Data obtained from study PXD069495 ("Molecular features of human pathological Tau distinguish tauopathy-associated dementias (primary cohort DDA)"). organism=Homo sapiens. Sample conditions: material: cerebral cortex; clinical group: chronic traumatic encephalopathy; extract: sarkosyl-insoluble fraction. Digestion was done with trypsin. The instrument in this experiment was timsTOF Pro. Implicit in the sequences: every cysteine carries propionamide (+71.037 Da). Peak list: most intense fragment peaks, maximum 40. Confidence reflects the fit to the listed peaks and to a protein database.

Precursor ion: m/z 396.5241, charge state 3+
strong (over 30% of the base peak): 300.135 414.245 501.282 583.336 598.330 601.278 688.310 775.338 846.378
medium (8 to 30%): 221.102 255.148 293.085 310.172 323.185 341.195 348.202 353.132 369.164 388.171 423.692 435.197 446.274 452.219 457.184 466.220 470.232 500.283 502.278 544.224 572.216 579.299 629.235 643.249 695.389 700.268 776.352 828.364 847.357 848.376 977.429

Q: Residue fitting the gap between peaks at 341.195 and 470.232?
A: The difference is 129.037, which corresponds to glutamate (E), residue mass 129.043.

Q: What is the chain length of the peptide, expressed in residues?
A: 11 residues long.

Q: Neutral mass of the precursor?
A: Applying (m/z − 1.00728) × 3 yields 1186.550 Da.

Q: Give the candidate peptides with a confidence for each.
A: LPMASSMEHGK
Match confidence: 0.99
Runners-up: n/a

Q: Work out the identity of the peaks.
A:
  300.14 internal PMA
  323.19 y3-H2O+
  341.20 y3+
  388.17 y7++
  423.69 y8++
  452.22 y4-H2O+
  470.23 y4+
  601.28 y5+
  688.31 y6+
  775.34 y7+
  828.36 y8-H2O+
  846.38 y8+
  847.36 b8+
  977.43 y9+

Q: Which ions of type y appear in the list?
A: y3, y4, y5, y6, y7, y8 and y9.

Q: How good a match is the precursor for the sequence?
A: Using the theoretical m/z of 396.5231, one obtains an error of +2.5 ppm.

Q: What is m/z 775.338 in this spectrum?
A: The m/z 775.338 peak is y7+, meaning the last 7 residues (SSMEHGK), charge 1+.